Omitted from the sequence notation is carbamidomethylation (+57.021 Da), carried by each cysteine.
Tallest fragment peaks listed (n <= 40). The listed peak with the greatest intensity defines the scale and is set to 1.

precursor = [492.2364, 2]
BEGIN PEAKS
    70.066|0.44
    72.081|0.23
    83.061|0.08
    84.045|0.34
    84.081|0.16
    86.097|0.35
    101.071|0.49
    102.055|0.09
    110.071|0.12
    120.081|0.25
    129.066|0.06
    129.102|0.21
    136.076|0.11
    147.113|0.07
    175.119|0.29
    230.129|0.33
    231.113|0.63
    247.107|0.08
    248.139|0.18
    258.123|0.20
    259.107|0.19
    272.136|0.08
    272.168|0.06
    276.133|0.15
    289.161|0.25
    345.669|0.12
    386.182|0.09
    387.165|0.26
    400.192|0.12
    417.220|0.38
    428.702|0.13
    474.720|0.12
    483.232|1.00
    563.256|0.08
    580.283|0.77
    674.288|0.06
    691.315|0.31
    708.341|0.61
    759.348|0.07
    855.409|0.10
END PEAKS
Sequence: QFQYQNR - 0.99
Modified residues: none | Precursor error: -3.9 ppm | From protein: Prostaglandin G/H synthase 2 (PTGS2, P35354) | Species: Homo sapiens
Assignments: 84.045 [imm. Q-NH3]; 101.071 [a1]; 120.081 [imm. F]; 136.076 [imm. Y]; 175.119 [y1]; 248.139 [a2]; 258.123 [b2-H2O]; 259.107 [b2-NH3]; 272.136 [y2-NH3]; 276.133 [b2]; 289.161 [y2]; 386.182 [b3-H2O]; 387.165 [b3-NH3]; 400.192 [y3-NH3]; 417.220 [y3]; 483.232 [precursor-H2O(2+)]; 563.256 [y4-NH3]; 580.283 [y4]; 691.315 [y5-NH3]; 708.341 [y5]; 855.409 [y6]

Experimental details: The sample was prepared from Homo sapiens. Sample details: material: lung tissue; clinical group: lung adenocarcinoma tumor; method: nanoLC-MS/MS, Q Exactive Plus, data-dependent, label-free. Proteins were digested with trypsin. For these spectra the fragmentation method was HCD.